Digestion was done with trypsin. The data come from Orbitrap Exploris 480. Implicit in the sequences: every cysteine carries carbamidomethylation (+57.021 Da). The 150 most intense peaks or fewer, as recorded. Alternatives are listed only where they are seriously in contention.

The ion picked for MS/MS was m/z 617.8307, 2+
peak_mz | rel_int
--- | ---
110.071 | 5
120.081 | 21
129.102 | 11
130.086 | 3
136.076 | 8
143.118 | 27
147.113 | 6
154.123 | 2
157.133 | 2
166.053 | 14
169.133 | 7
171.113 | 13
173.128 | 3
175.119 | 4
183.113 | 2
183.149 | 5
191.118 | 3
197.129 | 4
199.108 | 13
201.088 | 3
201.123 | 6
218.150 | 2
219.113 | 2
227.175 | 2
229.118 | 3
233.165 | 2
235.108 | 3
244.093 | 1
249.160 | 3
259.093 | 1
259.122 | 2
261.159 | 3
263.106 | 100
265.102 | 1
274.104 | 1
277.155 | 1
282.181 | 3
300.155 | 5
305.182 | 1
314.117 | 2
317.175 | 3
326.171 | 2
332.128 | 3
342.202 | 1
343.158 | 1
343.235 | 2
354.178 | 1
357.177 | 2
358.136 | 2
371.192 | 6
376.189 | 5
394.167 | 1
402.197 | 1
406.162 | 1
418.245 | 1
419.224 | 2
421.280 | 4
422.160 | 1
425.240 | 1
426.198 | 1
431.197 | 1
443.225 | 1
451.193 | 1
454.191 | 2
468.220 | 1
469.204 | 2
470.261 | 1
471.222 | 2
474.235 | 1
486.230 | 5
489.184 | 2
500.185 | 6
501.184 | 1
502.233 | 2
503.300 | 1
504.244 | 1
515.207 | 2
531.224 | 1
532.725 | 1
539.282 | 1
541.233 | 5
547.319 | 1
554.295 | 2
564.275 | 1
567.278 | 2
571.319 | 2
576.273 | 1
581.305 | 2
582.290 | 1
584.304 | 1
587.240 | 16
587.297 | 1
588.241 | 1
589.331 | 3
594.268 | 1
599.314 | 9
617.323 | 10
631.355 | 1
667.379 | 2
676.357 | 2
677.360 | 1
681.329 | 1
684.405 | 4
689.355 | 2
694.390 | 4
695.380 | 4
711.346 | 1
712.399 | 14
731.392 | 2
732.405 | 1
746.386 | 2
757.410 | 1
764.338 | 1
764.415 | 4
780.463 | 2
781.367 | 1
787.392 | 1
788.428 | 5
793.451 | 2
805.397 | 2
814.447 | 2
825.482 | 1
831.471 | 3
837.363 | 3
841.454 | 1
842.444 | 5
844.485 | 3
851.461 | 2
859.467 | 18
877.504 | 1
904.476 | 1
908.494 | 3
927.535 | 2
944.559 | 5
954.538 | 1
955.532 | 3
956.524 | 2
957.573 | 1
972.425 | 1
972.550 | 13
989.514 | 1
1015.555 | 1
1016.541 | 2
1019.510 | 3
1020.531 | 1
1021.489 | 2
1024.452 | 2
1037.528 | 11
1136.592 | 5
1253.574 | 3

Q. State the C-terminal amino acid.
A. Methionine, symbol M.

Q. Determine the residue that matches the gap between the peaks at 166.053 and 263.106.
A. The gap is 97.053, which matches proline (P), residue mass 97.053.

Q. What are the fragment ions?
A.
166.053: y1 +M[Oxidation]
263.106: y2 +P
376.189: y3 +L
486.230: b5
599.314: b6 +L
712.399: b7 +I
859.467: b8 +F
972.550: b9 +L
199.108: y2-CH4SO
354.178: b4-NH3
468.220: b5-H2O
469.204: b5-NH3
235.108: b5-NH3++
581.305: b6-H2O
582.290: b6-NH3
694.390: b7-H2O
841.454: b8-H2O
842.444: b8-NH3
954.538: b9-H2O
955.532: b9-NH3
571.319: a6
684.405: a7
831.471: a8
944.559: a9
201.123: internal-DL-CO
227.175: internal-LI
229.118: internal-DL
233.165: internal-IF-CO
244.093: internal-GAD
261.159: internal-IF
300.155: internal-ADL
342.202: internal-DLI
357.177: internal-GADL
358.136: internal-NGAD
120.081: imm. F

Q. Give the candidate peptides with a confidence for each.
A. KNGADLIFLPM[Oxidation]
Confidence: 99%

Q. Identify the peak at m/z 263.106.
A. m/z 263.106 corresponds to y2, i.e. the last 2 residues (PM), charge 1+.